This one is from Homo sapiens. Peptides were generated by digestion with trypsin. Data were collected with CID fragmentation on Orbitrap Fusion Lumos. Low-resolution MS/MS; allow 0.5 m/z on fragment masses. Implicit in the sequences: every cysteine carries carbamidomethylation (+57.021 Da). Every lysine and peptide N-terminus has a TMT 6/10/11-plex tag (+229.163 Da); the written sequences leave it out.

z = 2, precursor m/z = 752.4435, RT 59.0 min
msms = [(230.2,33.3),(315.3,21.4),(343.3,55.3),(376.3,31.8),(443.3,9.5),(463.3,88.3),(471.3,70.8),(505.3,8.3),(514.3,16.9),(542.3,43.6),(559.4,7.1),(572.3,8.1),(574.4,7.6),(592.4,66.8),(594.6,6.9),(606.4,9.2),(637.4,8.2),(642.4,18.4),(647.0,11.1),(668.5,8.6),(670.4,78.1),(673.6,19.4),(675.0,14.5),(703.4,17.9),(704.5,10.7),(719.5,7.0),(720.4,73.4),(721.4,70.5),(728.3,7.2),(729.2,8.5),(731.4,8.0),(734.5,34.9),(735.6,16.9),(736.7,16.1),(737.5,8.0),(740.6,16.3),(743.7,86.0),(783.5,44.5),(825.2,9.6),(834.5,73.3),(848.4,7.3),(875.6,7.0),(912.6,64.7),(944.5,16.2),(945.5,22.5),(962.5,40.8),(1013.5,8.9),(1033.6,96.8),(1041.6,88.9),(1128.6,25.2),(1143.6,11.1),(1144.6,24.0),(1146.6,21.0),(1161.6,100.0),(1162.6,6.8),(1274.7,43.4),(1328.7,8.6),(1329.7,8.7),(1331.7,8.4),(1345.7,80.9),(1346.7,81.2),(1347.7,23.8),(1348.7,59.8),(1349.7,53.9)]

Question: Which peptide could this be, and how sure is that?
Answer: LQAQLEESK
Match confidence: 0.99
Alternative assignments: none found

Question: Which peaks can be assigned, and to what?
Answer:
y1	376.3
y2	463.3
y3	592.4
y4	721.4
y5	834.5
y6	962.5
y7	1033.6
y8	1161.6
b1	343.3
b2	471.3
b3	542.3
b4	670.4
b5	783.5
b6	912.6
b7	1041.6
b8	1128.6
y3-H2O	574.4
y4-H2O	703.4
y6-H2O	944.5
y6-NH3	945.5
y8-H2O	1143.6
y8-NH3	1144.6
a1	315.3
a2	443.3
a3	514.3
a4	642.4
prec-H2O++	743.7
y4-H2O isotope	704.5
y8 isotope	1162.6